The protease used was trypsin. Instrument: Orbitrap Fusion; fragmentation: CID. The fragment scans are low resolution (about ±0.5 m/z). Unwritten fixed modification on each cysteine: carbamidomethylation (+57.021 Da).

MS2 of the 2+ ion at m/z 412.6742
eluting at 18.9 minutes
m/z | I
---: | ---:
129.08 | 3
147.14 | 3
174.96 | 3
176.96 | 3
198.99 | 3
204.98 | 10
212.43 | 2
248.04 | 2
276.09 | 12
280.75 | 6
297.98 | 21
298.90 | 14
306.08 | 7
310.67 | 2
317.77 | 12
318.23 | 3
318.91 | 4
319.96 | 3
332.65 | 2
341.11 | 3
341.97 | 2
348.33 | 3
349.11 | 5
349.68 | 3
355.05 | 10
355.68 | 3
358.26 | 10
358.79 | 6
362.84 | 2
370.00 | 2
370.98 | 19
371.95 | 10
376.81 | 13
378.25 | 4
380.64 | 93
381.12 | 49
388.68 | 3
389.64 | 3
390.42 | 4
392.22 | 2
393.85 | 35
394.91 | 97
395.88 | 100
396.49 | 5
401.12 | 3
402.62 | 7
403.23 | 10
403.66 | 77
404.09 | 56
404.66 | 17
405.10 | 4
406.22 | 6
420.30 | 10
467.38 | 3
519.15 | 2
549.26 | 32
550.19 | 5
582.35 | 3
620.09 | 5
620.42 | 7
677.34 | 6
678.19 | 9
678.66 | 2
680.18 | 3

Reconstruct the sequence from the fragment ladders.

With a charge of 2+, the precursor at m/z 412.6742 amounts to 823.334 Da as a neutral molecule.

y ions read from the C-terminal end; the starting point is water plus a proton (19.018):
y2 306.08: +287.06 = a gap (could be M + R, or T + W, in either order)
y3 420.30: +114.22 = N
y4 549.26: +128.96 = E
y5 620.42: +71.16 = A
y6 677.34: +56.92 = G
From the last y ion to the intact peptide (MH+): 147.00 = a gap consistent with F, or M(+15.99)

For the b series, read from the N-terminus and start from a proton (1.007):
b2 204.98: +203.97 = a gap (could be F + G, or G + M(+15.99), in either order)
b3 276.09: +71.11 = A
b5 519.15: +243.06 = a gap (could be D + K/Q, or E + N, or G + W, or R + S, in either order)
Subtracting water and the last b ion from MH+: 287.18 = a gap (could be M + R, or T + W, in either order)

That gives [gap 147.00]GAEN[gap 287.06]; these steps do not settle the rest.

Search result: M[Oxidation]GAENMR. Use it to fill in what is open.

M[Oxidation] accounts for the 147.00 gap (calc. 147.035).
MR accounts for the 287.06 gap (calc. 287.142).
Whole peptide: calculated 823.332 Da, measured 823.334.

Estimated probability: 99%
Fragment matches: b2 = 204.98; a3 = 248.04; b3 = 276.09; y2 = 306.08; y3-NH3 = 403.23; precursor-H2O 2+ = 403.66; y3 = 420.30; b5 = 519.15; y4 = 549.26; y4 isotope = 550.19; y5 = 620.42; y6 = 677.34